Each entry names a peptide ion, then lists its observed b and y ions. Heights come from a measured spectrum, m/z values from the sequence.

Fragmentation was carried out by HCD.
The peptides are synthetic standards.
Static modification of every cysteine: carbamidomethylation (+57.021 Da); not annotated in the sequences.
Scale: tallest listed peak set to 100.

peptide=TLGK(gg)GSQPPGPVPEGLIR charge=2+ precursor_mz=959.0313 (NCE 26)
(175.119,4) (y1)
(288.203,2) (y2)
(458.309,2) (y4)
(514.298,8) (b4)
(566.330,7) (y11^2)
(571.320,3) (b5)
(658.352,4) (b6)
(684.404,23) (y6)
(786.410,44) (b7)
(823.455,5) (y15^2)
(851.965,18) (y16^2)
(880.525,4) (y8)
(883.463,5) (b8)
(908.507,2) (y17^2)
(937.547,5) (y9)
(1034.599,13) (y10)
(1131.652,100) (y11)
(1233.659,9) (b12)
(1259.711,7) (y12)
(1346.743,4) (y13)
(1403.764,12) (y14)

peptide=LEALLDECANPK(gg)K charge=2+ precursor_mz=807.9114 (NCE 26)
(147.113,13) (y1)
(243.134,31) (b2)
(314.171,76) (b3)
(389.251,3) (y2)
(427.255,44) (b4)
(486.303,70) (y3)
(540.339,15) (b5)
(594.788,6) (y9^2)
(600.346,17) (y4)
(651.330,16) (y10^2)
(655.366,10) (b6)
(671.383,14) (y5)
(686.848,36) (y11^2)
(734.859,1) (b12^2)
(751.369,18) (y12^2)
(784.409,7) (b7)
(831.414,29) (y6)
(944.439,4) (b8)
(960.457,32) (y7)
(1015.477,5) (b9)
(1075.484,100) (y8)
(1129.519,12) (b10)
(1188.568,74) (y9)
(1226.572,3) (b11)
(1301.652,18) (y10)
(1372.689,17) (y11)
(1468.710,6) (b12)

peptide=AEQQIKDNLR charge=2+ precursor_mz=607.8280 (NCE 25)
(329.146,17) (b3)
(402.246,33) (y3)
(457.204,33) (b4)
(507.788,100) (y8^2)
(517.273,33) (y4)
(570.288,17) (b5)
(572.309,33) (y9^2)
(645.368,83) (y5)
(758.452,50) (y6)
(813.410,17) (b7)
(886.510,33) (y7)

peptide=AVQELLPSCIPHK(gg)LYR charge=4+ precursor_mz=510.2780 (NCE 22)
(171.113,4) (b2)
(299.171,2) (b3)
(428.214,13) (b4)
(462.243,57) (y10^3)
(464.262,3) (y6^2)
(499.938,2) (y11^3)
(541.298,32) (b5)
(600.819,3) (y8^2)
(623.333,4) (y14^3)
(644.335,8) (y9^2)
(654.382,6) (b6)
(673.350,1) (b12^2)
(692.861,100) (y10^2)
(749.403,2) (y11^2)
(927.516,5) (y6)

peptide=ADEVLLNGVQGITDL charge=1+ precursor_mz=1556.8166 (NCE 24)
(528.266,10) (b5)
(641.350,27) (b6)
(646.341,41) (y6)
(745.409,8) (y7)
(755.393,18) (b7)
(802.430,31) (y8)
(812.415,25) (b8)
(911.483,77) (b9)
(916.473,52) (y9)
(1029.557,34) (y10)
(1039.542,45) (b10)
(1096.563,45) (b11)
(1142.642,26) (y11)
(1209.647,100) (b12)
(1241.710,8) (y12)
(1310.695,36) (b13)
(1425.722,48) (b14)

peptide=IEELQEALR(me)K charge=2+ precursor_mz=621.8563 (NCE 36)
(147.113,23) (y1)
(243.134,100) (b2)
(317.230,8) (y2)
(372.177,61) (b3)
(379.730,4) (y6^2)
(430.314,9) (y3)
(436.272,10) (y7^2)
(500.793,9) (y8^2)
(501.351,37) (y4)
(630.393,69) (y5)
(758.452,93) (y6)
(871.536,57) (y7)
(1000.579,69) (y8)
(1129.621,27) (y9)

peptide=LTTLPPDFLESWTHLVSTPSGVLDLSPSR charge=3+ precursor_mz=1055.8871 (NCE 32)
(175.119,6) (y1)
(215.139,21) (b2)
(280.164,73) (y5^2)
(316.187,22) (b3)
(359.204,16) (y3)
(429.271,4) (b4)
(446.236,13) (y4)
(559.320,64) (y5)
(564.306,4) (y11^2)
(674.347,10) (y6)
(787.431,9) (y7)
(832.952,3) (y16^2)
(886.499,1) (y8)
(943.521,6) (y9)
(1020.028,3) (b18^2)
(1030.553,6) (y10)
(1084.553,3) (y20^2)
(1127.605,78) (y11)
(1141.095,3) (y21^2)
(1214.630,7) (b11)
(1228.653,16) (y12)
(1272.142,6) (y23^2)
(1315.685,57) (y13)
(1320.669,21) (y24^2)
(1360.713,15) (b25^2)
(1369.195,100) (y25^2)
(1414.754,39) (y14)
(1527.838,18) (y15)
(1664.897,13) (y16)
(1765.944,9) (y17)
(1952.024,3) (y18)